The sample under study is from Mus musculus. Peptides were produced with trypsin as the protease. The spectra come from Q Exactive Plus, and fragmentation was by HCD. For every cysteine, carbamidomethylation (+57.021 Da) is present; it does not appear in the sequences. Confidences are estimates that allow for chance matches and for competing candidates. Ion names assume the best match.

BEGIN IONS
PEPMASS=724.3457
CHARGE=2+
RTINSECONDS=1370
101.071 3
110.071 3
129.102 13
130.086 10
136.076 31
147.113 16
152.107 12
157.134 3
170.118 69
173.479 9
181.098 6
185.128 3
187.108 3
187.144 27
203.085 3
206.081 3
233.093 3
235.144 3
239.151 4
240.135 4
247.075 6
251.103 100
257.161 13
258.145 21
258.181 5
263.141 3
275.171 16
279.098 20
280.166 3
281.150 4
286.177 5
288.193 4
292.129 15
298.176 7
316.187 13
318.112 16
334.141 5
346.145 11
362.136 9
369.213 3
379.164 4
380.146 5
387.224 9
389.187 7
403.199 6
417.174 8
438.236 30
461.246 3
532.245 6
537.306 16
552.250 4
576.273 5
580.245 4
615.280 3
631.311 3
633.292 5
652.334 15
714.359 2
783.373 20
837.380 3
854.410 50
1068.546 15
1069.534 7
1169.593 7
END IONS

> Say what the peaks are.
- y1 +K, 147.11
- y2 +Q, 275.17
- y3 +Y, 438.24
- y4 +V, 537.31
- y5 +D, 652.33
- y6 +M, 783.37
- y7 +A, 854.41
- y8 +K(+86.04), 1068.55
- y9 +T, 1169.59
- b2 +DY, 279.10
- b3 +T, 380.15
- y1-H2O, 129.10
- y1-NH3, 130.09
- y2-H2O, 257.16
- y2-NH3, 258.15
- y7-NH3, 837.38
- b3-H2O, 362.14
- b4-H2O, 576.27
- a2, 251.10
- int(AM), 203.09
- int(VY-CO), 235.14
- int(MD), 247.08
- int(K(+86.04)A-CO), 258.18
- int(VY), 263.14
- int(K(+86.04)A), 286.18
- int(TK(+86.04)-CO), 288.19
- int(YQ), 292.13
- int(TK(+86.04)-H2O), 298.18
- int(TK(+86.04)), 316.19
- int(AMD), 318.11
- int(MDV), 346.15
- int(TK(+86.04)A-H2O), 369.21
- int(TK(+86.04)A), 387.22
- int(K(+86.04)AMD), 532.25
- Q immonium, 101.07
- Y immonium, 136.08

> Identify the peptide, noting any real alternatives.
DYTK(+86.04)AMDVYQK
Probability: 0.90

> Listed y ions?
y1, y2, y3, y4, y5, y6, y7, y8 and y9.

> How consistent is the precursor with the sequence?
Theoretical m/z = 724.3423, thus error = +4.7 ppm.

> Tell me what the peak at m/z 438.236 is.
Ion y3 is the peak at m/z 438.236: the last 3 residues (YQK), charge 1+.

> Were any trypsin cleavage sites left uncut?
There are none.